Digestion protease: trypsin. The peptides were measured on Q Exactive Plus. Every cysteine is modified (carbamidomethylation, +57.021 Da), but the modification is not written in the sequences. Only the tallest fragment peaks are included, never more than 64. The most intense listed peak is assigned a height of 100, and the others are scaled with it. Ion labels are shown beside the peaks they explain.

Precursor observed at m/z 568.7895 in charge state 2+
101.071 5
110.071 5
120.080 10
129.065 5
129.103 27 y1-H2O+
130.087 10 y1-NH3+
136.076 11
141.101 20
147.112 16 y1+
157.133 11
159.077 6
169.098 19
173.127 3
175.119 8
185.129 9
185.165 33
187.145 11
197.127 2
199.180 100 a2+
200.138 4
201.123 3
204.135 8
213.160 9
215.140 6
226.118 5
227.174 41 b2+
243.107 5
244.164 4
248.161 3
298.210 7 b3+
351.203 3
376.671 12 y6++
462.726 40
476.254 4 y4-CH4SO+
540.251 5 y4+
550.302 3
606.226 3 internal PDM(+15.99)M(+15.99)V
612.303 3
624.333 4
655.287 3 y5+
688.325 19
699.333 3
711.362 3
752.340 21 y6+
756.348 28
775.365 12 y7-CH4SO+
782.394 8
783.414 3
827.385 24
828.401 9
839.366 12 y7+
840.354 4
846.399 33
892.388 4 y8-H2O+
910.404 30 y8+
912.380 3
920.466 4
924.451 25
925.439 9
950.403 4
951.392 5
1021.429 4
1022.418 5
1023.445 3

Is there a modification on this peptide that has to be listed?
Yes, the peptide is modified: oxidation on M7 and oxidation on M8.

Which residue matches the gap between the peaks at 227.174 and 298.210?
The distance between the peaks is 71.036, which fits the residue mass of alanine (A), 71.037.

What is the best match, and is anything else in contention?
LIASPDM(+15.99)M(+15.99)VK - 0.99